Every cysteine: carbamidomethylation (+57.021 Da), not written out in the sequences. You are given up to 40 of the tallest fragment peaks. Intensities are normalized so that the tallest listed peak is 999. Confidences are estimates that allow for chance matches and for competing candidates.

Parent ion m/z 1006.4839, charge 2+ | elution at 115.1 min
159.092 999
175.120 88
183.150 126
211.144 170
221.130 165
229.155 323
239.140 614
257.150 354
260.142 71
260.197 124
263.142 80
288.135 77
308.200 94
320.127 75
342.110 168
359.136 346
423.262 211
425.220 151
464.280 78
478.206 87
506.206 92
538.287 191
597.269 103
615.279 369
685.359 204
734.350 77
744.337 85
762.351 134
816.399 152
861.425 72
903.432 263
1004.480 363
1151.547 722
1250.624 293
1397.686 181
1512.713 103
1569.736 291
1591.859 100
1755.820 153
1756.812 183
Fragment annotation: immonium W at 159.092, a2 at 229.155, b2-H2O at 239.140, b2 at 257.150, int. TW-CO at 260.142, y2 at 260.197, int. TW at 288.135, int. GDF at 320.127, int. WGD at 359.136, y3 at 423.262, b3-H2O at 425.220, int. WGDF at 506.206, y4 at 538.287, b5-H2O at 597.269, b5 at 615.279, y5 at 685.359, a6 at 734.350, b6-H2O at 744.337, b6 at 762.351, y6 at 816.399, b7 at 861.425, y7 at 903.432, y8 at 1004.480, y9 at 1151.547, y10 at 1250.624, y11 at 1397.686, y12 at 1512.713, y13 at 1569.736, y14 at 1755.820, y14 13C at 1756.812
Top hit: (+42.01)-LTWGDFVFTSMFDYLK, probability 0.85
Precursor mass error: +4.7 ppm
Bonds covered: 13 of 15
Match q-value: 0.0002
Neutral mass: 2010.953 Da

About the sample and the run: Source organism: Bombyx mori. Recorded for this sample: material: whole animal; time: pupa, day 3 post-pupation; stage: pupa. Digestion was done with trypsin. Mass spectrometer Orbitrap Exploris 480, fragmentation HCD.